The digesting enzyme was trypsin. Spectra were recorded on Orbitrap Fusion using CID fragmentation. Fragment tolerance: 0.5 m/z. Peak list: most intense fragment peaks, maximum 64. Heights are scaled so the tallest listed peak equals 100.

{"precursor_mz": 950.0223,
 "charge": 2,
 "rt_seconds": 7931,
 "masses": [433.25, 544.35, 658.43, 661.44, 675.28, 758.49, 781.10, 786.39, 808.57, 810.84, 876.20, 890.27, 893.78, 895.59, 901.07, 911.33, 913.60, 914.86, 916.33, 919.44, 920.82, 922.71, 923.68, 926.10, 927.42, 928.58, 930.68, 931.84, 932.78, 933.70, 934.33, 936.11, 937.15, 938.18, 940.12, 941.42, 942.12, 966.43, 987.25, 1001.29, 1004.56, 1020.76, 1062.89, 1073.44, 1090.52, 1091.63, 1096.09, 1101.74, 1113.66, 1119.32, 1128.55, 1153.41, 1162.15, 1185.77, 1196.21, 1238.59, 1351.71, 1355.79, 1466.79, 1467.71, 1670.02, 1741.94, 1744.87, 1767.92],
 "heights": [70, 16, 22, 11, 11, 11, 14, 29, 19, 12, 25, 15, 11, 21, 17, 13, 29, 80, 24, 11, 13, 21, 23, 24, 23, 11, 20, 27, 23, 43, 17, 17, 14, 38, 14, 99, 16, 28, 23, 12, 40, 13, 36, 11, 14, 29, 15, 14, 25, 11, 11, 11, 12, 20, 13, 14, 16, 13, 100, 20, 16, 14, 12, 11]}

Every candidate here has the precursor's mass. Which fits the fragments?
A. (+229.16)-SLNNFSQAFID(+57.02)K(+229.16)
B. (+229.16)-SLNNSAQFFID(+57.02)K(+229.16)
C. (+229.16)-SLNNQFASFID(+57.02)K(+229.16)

Answer C: (+229.16)-SLNNQFASFID(+57.02)K(+229.16).

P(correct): 90%
Annotated peaks:
- 661.44: y3
- 808.57: y4
- 895.59: y5
- 1113.66: y7
- 1355.79: y9
- 544.35: b3
- 658.43: b4
- 786.39: b5
- 933.70: b6
- 1004.56: b7
- 1091.63: b8
- 1238.59: b9
- 1351.71: b10
- 758.49: a5
- 941.42: parent-H2O++